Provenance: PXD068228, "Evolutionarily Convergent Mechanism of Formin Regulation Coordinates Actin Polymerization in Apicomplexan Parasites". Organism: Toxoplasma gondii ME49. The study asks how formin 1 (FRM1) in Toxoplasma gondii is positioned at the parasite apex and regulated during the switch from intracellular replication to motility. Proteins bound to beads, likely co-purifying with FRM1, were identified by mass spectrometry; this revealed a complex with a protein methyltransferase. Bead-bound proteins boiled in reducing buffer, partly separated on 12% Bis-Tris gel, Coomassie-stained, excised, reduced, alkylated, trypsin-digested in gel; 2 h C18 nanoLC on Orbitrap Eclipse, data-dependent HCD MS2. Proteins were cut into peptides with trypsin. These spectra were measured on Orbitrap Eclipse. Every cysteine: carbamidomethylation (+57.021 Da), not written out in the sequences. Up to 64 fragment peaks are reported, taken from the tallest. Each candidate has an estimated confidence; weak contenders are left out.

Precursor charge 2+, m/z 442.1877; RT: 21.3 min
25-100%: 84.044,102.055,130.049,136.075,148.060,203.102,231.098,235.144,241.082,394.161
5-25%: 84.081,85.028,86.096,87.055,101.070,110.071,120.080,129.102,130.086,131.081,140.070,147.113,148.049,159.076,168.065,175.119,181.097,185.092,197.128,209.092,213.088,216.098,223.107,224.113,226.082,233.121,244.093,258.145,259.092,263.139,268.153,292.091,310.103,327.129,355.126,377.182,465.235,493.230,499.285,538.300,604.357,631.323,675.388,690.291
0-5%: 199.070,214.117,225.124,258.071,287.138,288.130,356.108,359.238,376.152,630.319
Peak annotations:
- 231.098: b2
- 394.161: b3
- 102.055: immonium E
- 84.044: immonium E-H2O
- 136.075: immonium Y
- 148.060: y1
- 130.049: y1-H2O
- 203.102: a2
- 259.092: y2-H2O
- 493.230: b4
- 87.055: immonium N
- 377.182: internal YVN
- 213.088: b2-H2O
- 465.235: a4
- 376.152: b3-H2O
Peptide candidates:
  TEYVNEE [fairly confident]
Modified residues: none
Chemical formula: C37H54N8O17
Mass error: +0.2 ppm
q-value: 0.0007
From protein: Ribosomal protein RPL31 (RPL31, A0A125YYY3)
Taxon: Toxoplasma gondii
Precursor neutral mass: 882.361 Da